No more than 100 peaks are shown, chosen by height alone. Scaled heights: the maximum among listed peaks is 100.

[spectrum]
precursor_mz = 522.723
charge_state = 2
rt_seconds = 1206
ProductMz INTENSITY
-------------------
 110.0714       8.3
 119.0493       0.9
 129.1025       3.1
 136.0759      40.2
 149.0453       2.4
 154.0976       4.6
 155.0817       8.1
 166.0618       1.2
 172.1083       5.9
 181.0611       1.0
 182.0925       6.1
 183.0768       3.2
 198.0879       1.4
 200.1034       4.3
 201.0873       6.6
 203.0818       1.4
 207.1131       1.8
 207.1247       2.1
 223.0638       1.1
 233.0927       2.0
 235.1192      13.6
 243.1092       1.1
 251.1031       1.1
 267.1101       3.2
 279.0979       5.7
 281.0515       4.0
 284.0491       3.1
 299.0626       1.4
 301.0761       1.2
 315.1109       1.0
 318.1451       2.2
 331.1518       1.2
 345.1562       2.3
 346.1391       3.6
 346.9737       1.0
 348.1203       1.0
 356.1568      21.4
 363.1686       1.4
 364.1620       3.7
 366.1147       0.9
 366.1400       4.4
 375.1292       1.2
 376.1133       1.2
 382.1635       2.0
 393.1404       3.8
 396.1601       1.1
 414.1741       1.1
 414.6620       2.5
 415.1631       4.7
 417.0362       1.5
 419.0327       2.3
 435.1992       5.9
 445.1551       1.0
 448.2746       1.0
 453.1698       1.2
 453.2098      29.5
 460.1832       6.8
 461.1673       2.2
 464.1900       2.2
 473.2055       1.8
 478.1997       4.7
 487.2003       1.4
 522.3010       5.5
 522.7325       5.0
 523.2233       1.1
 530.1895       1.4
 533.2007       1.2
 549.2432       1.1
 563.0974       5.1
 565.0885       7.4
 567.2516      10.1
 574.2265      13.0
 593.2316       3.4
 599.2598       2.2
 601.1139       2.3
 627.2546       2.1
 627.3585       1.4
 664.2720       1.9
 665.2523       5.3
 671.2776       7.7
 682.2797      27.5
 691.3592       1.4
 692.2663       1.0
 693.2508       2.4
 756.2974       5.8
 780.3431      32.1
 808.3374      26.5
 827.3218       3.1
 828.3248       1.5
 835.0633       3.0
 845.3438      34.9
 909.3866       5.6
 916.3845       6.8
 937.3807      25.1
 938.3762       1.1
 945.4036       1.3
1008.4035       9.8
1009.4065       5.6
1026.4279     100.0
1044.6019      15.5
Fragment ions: 136.0759 imm(Y), 845.3438 y7, 453.2098 y4, 682.2797 y6, 808.3374 b7-H2O, 937.3807 b8-H2O, 356.1568 y3, 235.1192 PH internal, 574.2265 b5-H2O, 567.2516 y5, 110.0714 imm(H), 671.2776 b6-H2O, 916.3845 y8, 460.1832 b4-H2O, 201.0873 y2-H2O, 182.0925 b2-H2O, 172.1083 a2, 435.1992 y4-H2O, 279.0979 YD internal, 665.2523 y6-NH3, 200.1034 b2, 393.1404 YDN internal, 364.1620 PHE internal, 346.1391 b3-NH3, 267.1101 HE internal, 183.0768 b2-NH3, 414.6620 y7-NH3++, 345.1562 b3-H2O, 461.1673 b4-NH3, 464.1900 DNPH internal, 207.1247 PH-CO internal, 664.2720 y6-H2O, 363.1686 b3, 414.1741 y7-H2O++, 251.1031 YD-CO internal, 549.2432 y5-H2O, 938.3762 b8-H2O isotope
Top candidate: QAYDNPHEA, confident
Mods: none; Molecular formula: C44H61N13O17; Calculated monoisotopic mass: 1043.4308 Da; Intensity explained: 53%; Backbone bonds with an ion: 6 of 8; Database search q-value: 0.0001; Protein: Pre-mRNA-processing-splicing factor 8 (PRPF8, Q6P2Q9); Position in protein: 869-877

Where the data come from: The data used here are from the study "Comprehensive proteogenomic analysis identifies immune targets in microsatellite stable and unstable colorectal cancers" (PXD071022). Sample source (organism): Homo sapiens. Conditions of this sample: material: primary tumor tissue (colon); clinical group: colorectal adenocarcinoma; extract: HLA class I peptides (W6/32 immunoprecipitation). The workflow contained no protease digestion step. Analysis was carried out on Orbitrap Ascend.